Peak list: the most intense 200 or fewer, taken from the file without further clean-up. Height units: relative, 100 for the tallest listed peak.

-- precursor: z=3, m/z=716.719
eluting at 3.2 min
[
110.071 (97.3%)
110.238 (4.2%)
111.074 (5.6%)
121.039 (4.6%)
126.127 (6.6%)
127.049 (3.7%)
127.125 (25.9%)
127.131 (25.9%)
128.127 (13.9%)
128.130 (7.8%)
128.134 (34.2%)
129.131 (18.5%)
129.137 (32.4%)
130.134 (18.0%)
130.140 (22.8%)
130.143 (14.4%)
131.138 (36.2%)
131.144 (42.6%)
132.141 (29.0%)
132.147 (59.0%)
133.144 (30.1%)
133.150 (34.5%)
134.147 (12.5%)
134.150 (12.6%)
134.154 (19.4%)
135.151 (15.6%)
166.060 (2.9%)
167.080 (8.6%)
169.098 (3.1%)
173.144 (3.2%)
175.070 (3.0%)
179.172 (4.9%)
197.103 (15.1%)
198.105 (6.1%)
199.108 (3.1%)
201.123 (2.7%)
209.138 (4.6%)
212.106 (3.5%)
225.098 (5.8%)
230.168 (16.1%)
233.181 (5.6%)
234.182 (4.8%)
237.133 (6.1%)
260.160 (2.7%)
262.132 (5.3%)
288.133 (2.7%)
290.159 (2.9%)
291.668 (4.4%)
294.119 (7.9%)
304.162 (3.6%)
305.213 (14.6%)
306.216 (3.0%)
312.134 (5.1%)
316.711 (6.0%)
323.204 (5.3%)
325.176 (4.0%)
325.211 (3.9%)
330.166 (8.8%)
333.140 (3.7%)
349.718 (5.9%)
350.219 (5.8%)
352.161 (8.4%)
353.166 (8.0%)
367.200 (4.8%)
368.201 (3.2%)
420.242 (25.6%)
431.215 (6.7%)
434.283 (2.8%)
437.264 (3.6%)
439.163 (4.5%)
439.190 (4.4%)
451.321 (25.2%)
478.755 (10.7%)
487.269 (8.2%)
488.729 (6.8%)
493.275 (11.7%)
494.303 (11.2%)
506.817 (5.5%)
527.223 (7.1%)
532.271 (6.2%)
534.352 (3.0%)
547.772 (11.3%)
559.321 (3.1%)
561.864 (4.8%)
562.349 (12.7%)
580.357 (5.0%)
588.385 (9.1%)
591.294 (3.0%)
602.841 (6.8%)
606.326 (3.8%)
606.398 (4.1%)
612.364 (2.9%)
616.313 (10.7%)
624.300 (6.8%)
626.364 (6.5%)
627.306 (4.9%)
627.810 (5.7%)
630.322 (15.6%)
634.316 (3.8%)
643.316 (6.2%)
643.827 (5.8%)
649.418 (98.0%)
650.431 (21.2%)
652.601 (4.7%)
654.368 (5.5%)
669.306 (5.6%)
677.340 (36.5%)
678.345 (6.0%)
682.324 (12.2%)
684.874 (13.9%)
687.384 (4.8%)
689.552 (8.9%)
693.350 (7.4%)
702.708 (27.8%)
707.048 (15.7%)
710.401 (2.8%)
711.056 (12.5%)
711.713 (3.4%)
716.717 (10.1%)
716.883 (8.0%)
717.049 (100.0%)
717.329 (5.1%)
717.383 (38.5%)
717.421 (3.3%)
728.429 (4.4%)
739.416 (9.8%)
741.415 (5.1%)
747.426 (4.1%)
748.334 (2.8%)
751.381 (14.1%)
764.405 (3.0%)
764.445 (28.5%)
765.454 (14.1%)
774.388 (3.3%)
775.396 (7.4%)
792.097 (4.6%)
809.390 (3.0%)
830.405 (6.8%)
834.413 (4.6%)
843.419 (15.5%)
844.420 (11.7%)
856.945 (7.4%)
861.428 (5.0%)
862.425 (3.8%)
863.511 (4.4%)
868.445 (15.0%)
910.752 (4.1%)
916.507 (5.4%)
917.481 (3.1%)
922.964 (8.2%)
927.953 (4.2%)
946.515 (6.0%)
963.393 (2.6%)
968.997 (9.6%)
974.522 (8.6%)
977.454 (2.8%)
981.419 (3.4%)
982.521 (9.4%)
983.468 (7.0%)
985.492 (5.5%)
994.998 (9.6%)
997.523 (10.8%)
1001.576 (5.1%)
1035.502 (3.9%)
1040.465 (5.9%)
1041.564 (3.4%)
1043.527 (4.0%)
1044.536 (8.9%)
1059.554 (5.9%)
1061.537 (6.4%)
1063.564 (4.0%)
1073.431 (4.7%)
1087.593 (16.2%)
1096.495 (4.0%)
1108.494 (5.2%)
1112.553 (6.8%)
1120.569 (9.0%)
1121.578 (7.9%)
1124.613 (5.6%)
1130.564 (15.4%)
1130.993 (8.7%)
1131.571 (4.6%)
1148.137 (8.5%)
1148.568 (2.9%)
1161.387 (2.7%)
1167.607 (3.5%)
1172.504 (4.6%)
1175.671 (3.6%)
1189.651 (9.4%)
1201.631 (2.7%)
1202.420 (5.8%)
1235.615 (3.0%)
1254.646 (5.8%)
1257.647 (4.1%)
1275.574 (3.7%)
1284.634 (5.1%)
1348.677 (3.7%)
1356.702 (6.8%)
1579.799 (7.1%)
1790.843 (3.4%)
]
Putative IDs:
1. (tmtpro)-DQEPSLSSHVDPTK(tmtpro) (confidence 99%)
Modifications: a TMTpro tag on the N-terminus and a TMTpro tag on K14; Calculated mass: 2147.1356 Da; Bonds covered: 11 of 13; Protein's organism: Homo sapiens; Stretches of unproven order: Q2-E3, P12-T13
Peak labels:
- y1, 451.321
- y3, 649.418
- y3(2+), 325.211
- y4, 764.445
- y5, 863.511
- y7, 1087.593
- b1, 420.242
- b3, 677.340
- b4, 774.388
- b5, 861.428
- b6, 974.522
- b7, 1061.537
- b8, 1148.568
- b9(2+), 643.316
- y1-NH3, 434.283
- y2-H2O, 534.352
- y4-NH3, 747.426
- b5-H2O, 843.419
- b7-H2O, 1043.527
- b7-NH3, 1044.536
- b8-H2O, 1130.564
- b9-H2O(2+), 634.316
- a6, 946.515
- precursor-NH3(3+), 711.056
- precursor(3+), 716.717
- int(HVD), 352.161
- int(SHVD), 439.190
- immonium H, 110.071
- cleaved tag, 305.213
- reporter, 126.127
- reporter, 127.125
- reporter, 127.131
- reporter, 128.127
- reporter, 128.130
- reporter, 128.134
- reporter, 129.131
- reporter, 129.137
- reporter, 130.134
- reporter, 130.140
- reporter, 130.143
- reporter, 131.138
- reporter, 131.144
- reporter, 132.141
- reporter, 132.147
- reporter, 133.144
- reporter, 133.150
- reporter, 134.147
- reporter, 134.150
- reporter, 134.154
- reporter, 135.151
- immonium H+i, 111.074
- cleaved tag+i, 306.216
- b3+i, 678.345
- y4+i, 765.454
- b5-H2O+i, 844.420
- b5+i, 862.425
- b8-H2O+i, 1131.571

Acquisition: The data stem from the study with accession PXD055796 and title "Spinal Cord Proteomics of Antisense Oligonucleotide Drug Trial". Source species: Homo sapiens. Conditions of this sample: run type: fraction series; material: spinal cord tissue; extract: high-pH reversed-phase peptide fraction; fraction: 54. Proteins were proteolysed with trypsin. The instrument in this experiment was Orbitrap Astral; ions were fragmented by HCD.